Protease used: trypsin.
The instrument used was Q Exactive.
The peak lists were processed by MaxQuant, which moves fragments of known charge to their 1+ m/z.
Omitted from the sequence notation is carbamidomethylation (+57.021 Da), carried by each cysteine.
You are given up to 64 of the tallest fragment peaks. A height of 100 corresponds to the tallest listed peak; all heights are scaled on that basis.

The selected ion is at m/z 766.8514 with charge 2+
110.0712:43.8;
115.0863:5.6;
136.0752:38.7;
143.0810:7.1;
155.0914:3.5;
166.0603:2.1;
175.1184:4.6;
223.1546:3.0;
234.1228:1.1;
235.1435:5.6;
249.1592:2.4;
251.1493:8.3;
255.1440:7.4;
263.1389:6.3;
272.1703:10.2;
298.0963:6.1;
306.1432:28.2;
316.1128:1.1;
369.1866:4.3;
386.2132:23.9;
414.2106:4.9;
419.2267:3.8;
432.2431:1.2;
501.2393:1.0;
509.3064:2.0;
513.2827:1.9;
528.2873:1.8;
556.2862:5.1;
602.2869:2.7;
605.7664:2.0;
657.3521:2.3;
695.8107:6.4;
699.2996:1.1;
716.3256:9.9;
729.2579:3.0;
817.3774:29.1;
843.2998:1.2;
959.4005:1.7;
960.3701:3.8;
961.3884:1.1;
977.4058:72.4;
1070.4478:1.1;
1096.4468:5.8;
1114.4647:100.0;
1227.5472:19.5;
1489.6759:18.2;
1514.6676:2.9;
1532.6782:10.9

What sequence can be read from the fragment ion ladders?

The neutral mass calculated from the precursor m/z 766.8514 and charge 2+ is 1531.688 Da.

y ladder, starting at 19.018 for water plus a proton, read from the C-terminus:
y1 175.1184: +156.1006 = R
y2 272.1703: +97.0519 = P
y3 386.2132: +114.0429 = N
y4 501.2393: +115.0261 = D
y5 602.2869: +101.0476 = T
y? 977.4058: +375.1189 = an unread stretch
y? 1114.4647: +137.0589 = H
y? 1227.5472: +113.0825 = L/I
End of the y ladder to MH+: 305.15 = an unread stretch

b ladder (N-terminus first), start = proton (1.007):
b? 143.0810: +142.0737 = tentatively A + A
b? 306.1432: +163.0622 = Y
b? 419.2267: +113.0835 = L/I
b? 556.2862: +137.0595 = H

Sequence with mass gaps: <142.0737>YLH<375.1189>TDNPR. L is written for L/I.

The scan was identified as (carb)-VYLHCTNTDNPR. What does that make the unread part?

The gap of 142.0737 is (carb)-V, calculated 142.074.
The gap of 375.1189 is C(cam)TN, calculated 375.121.
Whole peptide: calculated 1531.684 Da, measured 1531.688.

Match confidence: fairly high
Peak identities: y_1 at 175.1184, y_2 at 272.1703, y_3 at 386.2132, y_4 at 501.2393, y_5 at 602.2869, y_8 at 977.4058, y_9 at 1114.4647, y_10 at 1227.5472, y_11(2+) at 695.8107, b_1 at 143.0810, b_2 at 306.1432, b_3 at 419.2267, b_4 at 556.2862, y_2-NH3 at 255.1440, y_3-NH3 at 369.1866, y_6-NH3 at 699.2996, y_8-H2O at 959.4005, y_9-H2O at 1096.4468, y_10-NH3(2+) at 605.7664, a_1 at 115.0863, a_4 at 528.2873, p at 1532.6782, int(LH-CO) at 223.1546, int(LH) at 251.1493, int(HC) at 298.0963, int(YLH) at 414.2106, imm H at 110.0712, imm Y at 136.0752